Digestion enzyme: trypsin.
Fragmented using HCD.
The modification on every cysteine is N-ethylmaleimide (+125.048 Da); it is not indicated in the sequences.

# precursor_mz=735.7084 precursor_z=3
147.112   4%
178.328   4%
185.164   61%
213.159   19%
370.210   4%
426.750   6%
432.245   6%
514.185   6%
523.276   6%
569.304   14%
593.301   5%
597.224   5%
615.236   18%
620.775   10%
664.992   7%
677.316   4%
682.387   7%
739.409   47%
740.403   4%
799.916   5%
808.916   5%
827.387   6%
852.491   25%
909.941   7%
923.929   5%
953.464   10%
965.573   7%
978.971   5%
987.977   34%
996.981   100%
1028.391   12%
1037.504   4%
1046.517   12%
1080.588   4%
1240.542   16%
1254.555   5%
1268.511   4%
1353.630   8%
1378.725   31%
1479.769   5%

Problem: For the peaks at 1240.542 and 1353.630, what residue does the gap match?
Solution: They sit 113.088 apart, and that matches leucine or isoleucine (L/I) (residue mass 113.084).

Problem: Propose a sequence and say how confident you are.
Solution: LVSSSDHTPNSDLLGLHEGVK - firm, 99%

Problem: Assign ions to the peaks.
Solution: 147.11 is y1, 432.25 is y4, 569.30 is y5, 682.39 is y6, 739.41 is y7, 370.21 is y7^2, 852.49 is y8, 426.75 is y8^2, 965.57 is y9, 1378.73 is y13, 1479.77 is y14, 808.92 is y15^2, 909.94 is y17^2, 953.46 is y18^2, 996.98 is y19^2, 664.99 is y19^3, 1046.52 is y20^2, 213.16 is b2, 827.39 is b8, 1240.54 is b12, 620.78 is b12^2, 1353.63 is b13, 677.32 is b13^2, 799.92 is y15-18^2, 987.98 is y19-18^2, 1037.50 is y20-18^2, 185.16 is a2